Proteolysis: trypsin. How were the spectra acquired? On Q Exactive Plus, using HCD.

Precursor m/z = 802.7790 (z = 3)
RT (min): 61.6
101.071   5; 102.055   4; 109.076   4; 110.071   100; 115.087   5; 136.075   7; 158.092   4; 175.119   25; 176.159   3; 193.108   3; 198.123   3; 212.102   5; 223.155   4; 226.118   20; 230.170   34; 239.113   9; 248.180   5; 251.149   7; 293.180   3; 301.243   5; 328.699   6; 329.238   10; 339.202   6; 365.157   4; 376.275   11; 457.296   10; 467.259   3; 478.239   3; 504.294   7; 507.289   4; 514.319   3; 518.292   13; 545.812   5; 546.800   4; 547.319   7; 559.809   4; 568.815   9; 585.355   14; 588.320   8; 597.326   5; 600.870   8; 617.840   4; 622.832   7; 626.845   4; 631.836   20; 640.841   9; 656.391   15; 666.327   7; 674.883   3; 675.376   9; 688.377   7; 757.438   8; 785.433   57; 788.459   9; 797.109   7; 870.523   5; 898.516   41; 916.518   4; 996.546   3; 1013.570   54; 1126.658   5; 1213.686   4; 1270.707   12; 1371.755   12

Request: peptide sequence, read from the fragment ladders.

Since the precursor at m/z 802.7790 has charge 3+, its neutral mass is 2405.315 Da.

The y ions, taken from the C-terminus, build up from water plus a proton (19.018):
y1 175.119: +156.101 = R
y? 547.319: +372.200 = unidentified residues
y? 675.376: +128.057 = Q
y? 788.459: +113.083 = L/I
y? 916.518: +128.059 = Q
y? 1013.570: +97.052 = P
y? 1126.658: +113.088 = L/I
y? 1213.686: +87.028 = S
y? 1270.707: +57.021 = G
y? 1371.755: +101.048 = T
Final y -> MH+: 1034.57 = unidentified residues

We read the b series from the N-terminus, starting from a proton (1.007):
b1 329.238: +328.231 = V with the terminal +229.16
b2 457.296: +128.058 = Q
b3 585.355: +128.059 = Q
b4 656.391: +71.036 = A
b5 785.433: +129.042 = E
b6 898.516: +113.083 = L/I

Joining the ladders at b 898.516 and y 1371.755: 137.06 = H

Putting the steps together: [TMT6plex]-VQQAELHTGSLPQLQ{372.200}R. This is not a full sequence. L stands for leucine or isoleucine, which have the same mass.

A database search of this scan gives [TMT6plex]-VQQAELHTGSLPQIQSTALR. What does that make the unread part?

- STAL: calculated 372.201, observed 372.200
Calculated mass 2405.323 Da; observed 2405.315 Da.

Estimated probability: 99%
Matched peaks: imm Q (101.071) | imm E (102.055) | imm H (110.071) | y1-NH3 (158.092) | y1 (175.119) | internal-PQ-CO (198.123) | internal-LH-CO (223.155) | internal-PQ (226.118) | whole tag (230.170) | internal-HT (239.113) | internal-LH (251.149) | a1 (301.243) | b1 (329.238) | internal-LPQ (339.202) | b2 (457.296) | internal-PQIQ (467.259) | y9^2 (507.289) | b7^2 (518.292) | y5 (547.319) | b8-H2O^2 (559.809) | b8^2 (568.815) | b3 (585.355) | b9-H2O^2 (588.320) | b9^2 (597.326) | b10-H2O^2 (631.836) | b10^2 (640.841) | b4 (656.391) | y6 (675.376) | b11-H2O^2 (688.377) | a5 (757.438) | b5 (785.433) | y7 (788.459) | precursor-NH3^3 (797.109) | a6 (870.523) | b6 (898.516) | y8 (916.518) | y9-NH3 (996.546) | y9 (1013.570) | y10 (1126.658) | y11 (1213.686) | y12 (1270.707) | y13 (1371.755)